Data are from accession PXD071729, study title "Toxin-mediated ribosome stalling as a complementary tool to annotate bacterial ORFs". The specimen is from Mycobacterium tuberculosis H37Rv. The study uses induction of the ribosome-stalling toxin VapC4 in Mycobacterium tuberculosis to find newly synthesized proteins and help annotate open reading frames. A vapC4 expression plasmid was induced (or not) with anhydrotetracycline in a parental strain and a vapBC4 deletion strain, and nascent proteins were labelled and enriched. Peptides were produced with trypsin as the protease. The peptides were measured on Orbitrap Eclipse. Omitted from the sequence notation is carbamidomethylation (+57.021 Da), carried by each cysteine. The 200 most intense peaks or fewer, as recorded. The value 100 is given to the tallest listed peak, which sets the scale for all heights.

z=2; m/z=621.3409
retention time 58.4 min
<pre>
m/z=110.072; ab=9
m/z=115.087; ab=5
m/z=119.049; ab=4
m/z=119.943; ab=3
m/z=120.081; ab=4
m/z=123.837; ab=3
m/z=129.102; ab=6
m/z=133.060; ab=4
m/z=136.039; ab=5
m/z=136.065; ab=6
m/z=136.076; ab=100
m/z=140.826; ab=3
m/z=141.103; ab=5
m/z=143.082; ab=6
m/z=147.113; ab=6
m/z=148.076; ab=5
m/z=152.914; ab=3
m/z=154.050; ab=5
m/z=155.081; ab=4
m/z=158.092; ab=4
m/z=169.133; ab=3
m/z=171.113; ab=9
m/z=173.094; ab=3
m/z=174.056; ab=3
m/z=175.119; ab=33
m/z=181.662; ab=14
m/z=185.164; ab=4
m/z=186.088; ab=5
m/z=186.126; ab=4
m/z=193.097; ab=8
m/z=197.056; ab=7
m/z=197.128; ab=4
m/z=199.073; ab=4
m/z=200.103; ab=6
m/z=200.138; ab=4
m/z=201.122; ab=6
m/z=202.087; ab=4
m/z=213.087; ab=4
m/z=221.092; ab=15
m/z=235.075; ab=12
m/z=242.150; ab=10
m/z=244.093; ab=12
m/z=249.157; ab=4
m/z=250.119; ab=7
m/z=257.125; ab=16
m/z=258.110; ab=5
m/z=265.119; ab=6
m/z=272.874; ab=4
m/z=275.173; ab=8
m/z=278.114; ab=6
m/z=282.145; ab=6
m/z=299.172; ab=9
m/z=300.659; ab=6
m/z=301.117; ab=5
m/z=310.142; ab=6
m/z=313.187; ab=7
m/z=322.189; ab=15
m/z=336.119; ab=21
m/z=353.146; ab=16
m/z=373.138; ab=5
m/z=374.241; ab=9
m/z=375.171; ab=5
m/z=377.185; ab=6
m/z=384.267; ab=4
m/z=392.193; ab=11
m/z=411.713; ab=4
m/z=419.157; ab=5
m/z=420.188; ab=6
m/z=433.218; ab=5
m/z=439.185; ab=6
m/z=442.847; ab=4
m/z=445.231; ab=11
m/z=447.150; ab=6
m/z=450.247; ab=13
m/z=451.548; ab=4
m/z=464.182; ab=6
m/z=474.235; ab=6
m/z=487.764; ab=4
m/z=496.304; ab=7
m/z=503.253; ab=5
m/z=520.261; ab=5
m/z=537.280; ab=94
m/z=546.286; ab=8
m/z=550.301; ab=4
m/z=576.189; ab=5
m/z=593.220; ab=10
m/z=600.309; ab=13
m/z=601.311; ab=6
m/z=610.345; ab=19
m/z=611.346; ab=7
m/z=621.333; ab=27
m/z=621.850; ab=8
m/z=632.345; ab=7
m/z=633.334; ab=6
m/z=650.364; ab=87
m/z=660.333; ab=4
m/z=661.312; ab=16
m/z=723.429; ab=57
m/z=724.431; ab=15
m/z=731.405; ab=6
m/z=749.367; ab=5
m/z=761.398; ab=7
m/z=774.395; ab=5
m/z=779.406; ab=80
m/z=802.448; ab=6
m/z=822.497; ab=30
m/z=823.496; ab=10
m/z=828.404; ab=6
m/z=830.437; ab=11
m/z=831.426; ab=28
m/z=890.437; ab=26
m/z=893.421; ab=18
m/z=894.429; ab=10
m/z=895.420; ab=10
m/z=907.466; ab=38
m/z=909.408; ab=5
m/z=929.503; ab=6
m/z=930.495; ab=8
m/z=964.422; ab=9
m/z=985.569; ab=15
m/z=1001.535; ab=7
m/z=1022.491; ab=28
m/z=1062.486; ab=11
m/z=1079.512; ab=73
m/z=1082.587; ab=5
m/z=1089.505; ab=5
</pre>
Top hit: AANYVINAHLR (prob. 0.99)
Calculated mass: 1240.6677 Da
Intensity explained: 25%
Backbone bonds with an ion: 7 of 10
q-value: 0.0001
Protein match: Acyltransferase PapA3 (papA3, P9WIK5)
Position in protein: 84-94
Protein's organism: Mycobacterium tuberculosis
Annotated peaks: 110.072 = immonium H, 115.087 = a2, 136.076 = immonium Y, 143.082 = b2, 158.092 = y1-NH3, 175.119 = y1, 257.125 = b3, 299.172 = INA internal, 377.185 = NYV internal, 392.193 = a4, 420.188 = b4, 496.304 = y4, 550.301 = y9²⁺, 610.345 = y5, 611.346 = y5 isotope, 632.345 = b6, 723.429 = y6, 724.431 = y6 isotope, 822.497 = y7, 823.496 = y7 isotope, 985.569 = y8, 1082.587 = y9-NH3
Probable co-eluting peptide: YGDQEISQFR/2 at m/z 621.79, with 221.092 = b2, 322.189 = y2, 336.119 = b3, 450.247 = y3, 464.182 = b4, 537.280 = y4, 593.220 = b5, 650.364 = y5, 779.406 = y6, 907.466 = y7, 1022.491 = y8, 1079.512 = y9